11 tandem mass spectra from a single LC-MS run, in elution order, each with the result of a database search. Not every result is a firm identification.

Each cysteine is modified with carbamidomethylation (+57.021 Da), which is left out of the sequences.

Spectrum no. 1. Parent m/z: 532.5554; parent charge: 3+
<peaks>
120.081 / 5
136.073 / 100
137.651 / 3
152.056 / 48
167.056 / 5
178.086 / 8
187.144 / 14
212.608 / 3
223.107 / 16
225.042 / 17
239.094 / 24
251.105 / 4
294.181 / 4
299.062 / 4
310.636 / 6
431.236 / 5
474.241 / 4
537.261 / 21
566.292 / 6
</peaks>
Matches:
1) YSSSGS[Phospho]PANSFHFK (prob. 85%)
Identified fragments: 294.181: y2, 431.236: y3, 474.241: y8(2+), 251.105: b2, 537.261: y10-H3PO4(2+), 223.107: a2, 120.081: F immonium, 136.073: Y immonium

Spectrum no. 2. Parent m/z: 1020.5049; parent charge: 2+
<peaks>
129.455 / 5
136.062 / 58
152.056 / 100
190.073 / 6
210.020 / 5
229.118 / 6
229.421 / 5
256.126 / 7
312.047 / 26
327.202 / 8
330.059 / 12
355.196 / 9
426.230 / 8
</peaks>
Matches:
1) SPAVATSTAAPPPPSS[Phospho]PLPSK (prob. 25%)
2) SPAVATSTAAPPPPSSPLPS[Phospho]K (prob. 15%)
3) SPAVATSTAAPPPPS[Phospho]SPLPSK (prob. 5%)
Identified fragments (best match): 256.126: b3, 355.196: b4, 426.230: b5, 327.202: a4

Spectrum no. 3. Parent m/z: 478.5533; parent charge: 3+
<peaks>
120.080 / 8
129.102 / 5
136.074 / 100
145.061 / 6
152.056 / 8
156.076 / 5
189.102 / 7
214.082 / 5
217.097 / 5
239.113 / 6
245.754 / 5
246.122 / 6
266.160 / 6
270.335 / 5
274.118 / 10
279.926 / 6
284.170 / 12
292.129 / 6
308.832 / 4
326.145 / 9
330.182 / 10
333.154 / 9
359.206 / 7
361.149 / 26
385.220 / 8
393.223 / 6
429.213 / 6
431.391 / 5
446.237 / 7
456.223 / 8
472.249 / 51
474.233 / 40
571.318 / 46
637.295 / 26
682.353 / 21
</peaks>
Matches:
1) SGS[Phospho]FLYQVSTHK (prob. 70%)
2) S[Phospho]GSFLYQVSTHK (prob. 30%)
Identified fragments (best match): 284.170: y2, 385.220: y3, 472.249: y4, 571.318: y5, 145.061: b2, 129.102: y1-H2O, 266.160: y2-H2O, 682.353: y6-NH3, 214.082: b3-H3PO4, 361.149: b4-H3PO4, 474.233: b5-H3PO4, 637.295: b6-H3PO4, 239.113: internal TH, 292.129: internal YQ, 326.145: internal STH, 120.080: F immonium, 136.074: Y immonium

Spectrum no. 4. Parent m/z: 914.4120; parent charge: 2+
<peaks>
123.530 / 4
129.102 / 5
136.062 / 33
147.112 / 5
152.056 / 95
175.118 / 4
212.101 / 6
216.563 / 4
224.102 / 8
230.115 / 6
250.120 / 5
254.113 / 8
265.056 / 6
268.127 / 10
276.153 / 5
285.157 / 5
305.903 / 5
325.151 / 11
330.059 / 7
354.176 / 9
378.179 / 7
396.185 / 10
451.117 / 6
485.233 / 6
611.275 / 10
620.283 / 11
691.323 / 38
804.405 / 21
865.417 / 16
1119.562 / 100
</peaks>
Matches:
1) S[Phospho]PTQSQPAFLATNEEK (prob. 80%)
2) SPTQS[Phospho]QPAFLATNEEK (prob. 10%)
3) SPT[Phospho]QSQPAFLATNEEK (prob. 5%)
Identified fragments (best match): 147.112: y1, 276.153: y2, 620.283: y5, 691.323: y6, 804.405: y7, 1119.562: y10, 265.056: b2, 129.102: y1-H2O, 268.127: b3-H3PO4, 396.185: b4-H3PO4, 611.275: b6-H3PO4, 865.417: prec-H3PO4(2+), 212.101: internal TQ-H2O, 230.115: internal TQ

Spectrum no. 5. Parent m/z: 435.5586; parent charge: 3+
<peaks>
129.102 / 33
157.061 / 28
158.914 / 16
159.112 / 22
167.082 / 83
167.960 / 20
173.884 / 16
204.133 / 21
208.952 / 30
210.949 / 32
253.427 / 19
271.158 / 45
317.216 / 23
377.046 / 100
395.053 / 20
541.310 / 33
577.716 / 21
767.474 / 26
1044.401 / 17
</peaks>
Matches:
1) SS[Phospho]PSVLIHSLGK (prob. 65%)
2) S[Phospho]SPSVLIHSLGK (prob. 20%)
Identified fragments (best match): 204.133: y2, 317.216: y3, 159.112: y3(2+), 541.310: y5, 271.158: y5(2+), 767.474: y7, 129.102: y1-H2O, 157.061: b2-H3PO4

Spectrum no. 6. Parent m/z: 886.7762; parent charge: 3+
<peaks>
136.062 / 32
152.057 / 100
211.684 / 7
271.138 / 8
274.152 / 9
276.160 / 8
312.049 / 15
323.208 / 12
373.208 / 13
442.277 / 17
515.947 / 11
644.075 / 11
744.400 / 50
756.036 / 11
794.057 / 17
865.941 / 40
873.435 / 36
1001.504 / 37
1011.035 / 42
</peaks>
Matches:
1) ANSALT[Phospho]PPKPESGLTLQESNTPGLR (prob. 30%)
2) ANS[Phospho]ALTPPKPESGLTLQESNTPGLR (prob. 25%)
Identified fragments (best match): 442.277: y4, 744.400: y7, 873.435: y8, 1001.504: y9, 1011.035: y19(2+), 323.208: internal PPK

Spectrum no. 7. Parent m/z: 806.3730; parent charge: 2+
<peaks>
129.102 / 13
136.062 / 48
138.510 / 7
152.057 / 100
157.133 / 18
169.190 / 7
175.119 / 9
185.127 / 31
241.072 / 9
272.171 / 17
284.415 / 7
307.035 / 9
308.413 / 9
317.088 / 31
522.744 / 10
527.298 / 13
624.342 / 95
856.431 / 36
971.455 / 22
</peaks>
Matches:
1) ALSTGLDYS[Phospho]PPSAPR (prob. 99%)
Identified fragments: 175.119: y1, 272.171: y2, 527.298: y5, 624.342: y6, 185.127: b2, 856.431: y8-H3PO4, 971.455: y9-H3PO4, 157.133: a2

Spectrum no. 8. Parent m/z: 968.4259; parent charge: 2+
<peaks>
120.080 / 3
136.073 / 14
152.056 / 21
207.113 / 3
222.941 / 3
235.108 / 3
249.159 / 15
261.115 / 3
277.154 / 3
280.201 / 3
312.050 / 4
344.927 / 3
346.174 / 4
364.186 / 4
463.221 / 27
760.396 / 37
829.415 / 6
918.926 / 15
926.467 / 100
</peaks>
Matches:
1) IYSFTDNAPS[Phospho]PSIGGSSR (prob. 90%)
Identified fragments: 463.221: y5, 760.396: y8, 277.154: b2, 364.186: b3, 829.415: y9-H3PO4, 926.467: y10-H3PO4, 346.174: b3-H2O, 249.159: a2, 207.113: internal SF-CO, 235.108: internal SF, 120.080: F immonium, 136.073: Y immonium

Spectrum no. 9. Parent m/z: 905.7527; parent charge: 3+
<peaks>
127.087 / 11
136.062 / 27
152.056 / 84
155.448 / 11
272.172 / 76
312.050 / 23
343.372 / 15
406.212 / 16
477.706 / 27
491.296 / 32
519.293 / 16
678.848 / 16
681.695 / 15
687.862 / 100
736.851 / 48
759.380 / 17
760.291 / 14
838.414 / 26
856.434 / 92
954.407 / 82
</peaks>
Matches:
1) ETIQGTGSWGPEPPGPGIPPAYSS[Phospho]PR (prob. 55%)
Identified fragments: 272.172: y2, 954.407: y8, 477.706: y8(2+), 736.851: y14(2+), 759.380: y7-H3PO4, 856.434: y8-H3PO4, 687.862: y14-H3PO4(2+), 406.212: internal PPGPG, 519.293: internal PPGPGI

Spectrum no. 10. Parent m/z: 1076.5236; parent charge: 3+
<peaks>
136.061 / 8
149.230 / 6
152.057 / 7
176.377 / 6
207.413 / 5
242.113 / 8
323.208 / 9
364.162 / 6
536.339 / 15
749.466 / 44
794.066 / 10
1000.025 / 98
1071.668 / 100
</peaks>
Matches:
1) TTGMSQS[Phospho]TELLPDATDEEVAPPKPPLPGIR (prob. 15%)
2) TTGMS[Phospho]QSTELLPDATDEEVAPPKPPLPGIR (prob. 15%)
3) TTGMSQST[Phospho]ELLPDATDEEVAPPKPPLPGIR (prob. 10%)
4) TT[Phospho]GMSQSTELLPDATDEEVAPPKPPLPGIR (prob. 10%)
Identified fragments (best match): 749.466: y7, 1071.668: y10, 536.339: y10(2+), 1000.025: y19(2+), 242.113: b3-H2O, 323.208: internal PPK

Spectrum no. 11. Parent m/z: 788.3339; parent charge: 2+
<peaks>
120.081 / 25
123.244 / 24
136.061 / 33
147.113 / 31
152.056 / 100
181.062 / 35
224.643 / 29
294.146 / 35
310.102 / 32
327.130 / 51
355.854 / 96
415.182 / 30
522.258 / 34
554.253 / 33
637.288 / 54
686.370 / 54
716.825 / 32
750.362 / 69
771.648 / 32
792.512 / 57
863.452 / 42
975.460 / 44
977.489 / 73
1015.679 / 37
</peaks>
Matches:
1) SSS[Phospho]QENLLDEVM[Oxidation]K (prob. 35%)
2) SS[Phospho]SQENLLDEVM[Oxidation]K (prob. 30%)
3) S[Phospho]SSQENLLDEVM[Oxidation]K (prob. 30%)
Identified fragments (best match): 147.113: y1, 294.146: y2, 522.258: y4, 637.288: y5, 750.362: y6, 863.452: y7, 977.489: y8, 686.370: y6-CH4SO

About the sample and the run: Sampled organism(s): Homo sapiens. Conditions of this sample: material: cancer cell line. Proteins were proteolysed with trypsin. Instrument | Q Exactive Plus.